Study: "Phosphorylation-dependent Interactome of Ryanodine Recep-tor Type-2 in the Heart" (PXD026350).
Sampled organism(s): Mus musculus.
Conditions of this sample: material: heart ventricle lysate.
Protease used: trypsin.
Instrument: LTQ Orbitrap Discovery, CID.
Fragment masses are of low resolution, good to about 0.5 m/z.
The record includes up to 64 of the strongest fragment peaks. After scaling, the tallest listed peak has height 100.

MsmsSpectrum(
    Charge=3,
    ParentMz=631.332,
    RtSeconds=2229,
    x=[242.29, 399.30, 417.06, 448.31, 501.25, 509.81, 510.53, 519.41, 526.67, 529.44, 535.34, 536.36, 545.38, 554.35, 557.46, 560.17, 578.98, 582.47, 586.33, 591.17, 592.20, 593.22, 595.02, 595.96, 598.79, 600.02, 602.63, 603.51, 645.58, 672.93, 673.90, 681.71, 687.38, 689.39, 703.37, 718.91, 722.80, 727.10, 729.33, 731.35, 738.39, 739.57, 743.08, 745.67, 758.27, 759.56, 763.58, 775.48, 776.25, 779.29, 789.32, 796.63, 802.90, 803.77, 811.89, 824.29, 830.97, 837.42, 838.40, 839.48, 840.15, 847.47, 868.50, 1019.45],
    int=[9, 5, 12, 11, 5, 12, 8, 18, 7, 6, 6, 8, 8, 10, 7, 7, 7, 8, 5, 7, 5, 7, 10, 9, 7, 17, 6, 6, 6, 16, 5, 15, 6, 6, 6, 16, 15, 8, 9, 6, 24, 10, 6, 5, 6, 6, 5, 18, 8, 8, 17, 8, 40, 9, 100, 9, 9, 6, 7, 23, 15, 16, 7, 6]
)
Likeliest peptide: [Carbamidomethyl]-VIM[Oxidation]ITGDNKGTAVAIC[Carbamidomethyl]R
Probability: 0.80
Other candidates: none of these [0.20]
Peak annotations: y15++ (811.89) | y15-H2O++ (802.90) | y14++ (738.39) | y4+ (519.41) | a7+ (775.48) | y8+ (847.47) | y13-H2O++ (672.93) | b14++ (722.80) | y13++ (681.71) | b3+ (417.06) | y3+ (448.31) | a2+ (242.29) | b15++ (779.29) | y10++ (545.38) | y16++ (868.50) | b13++ (687.38) | y6+ (689.39) | y4-H2O+ (501.25) | b3-H2O+ (399.30)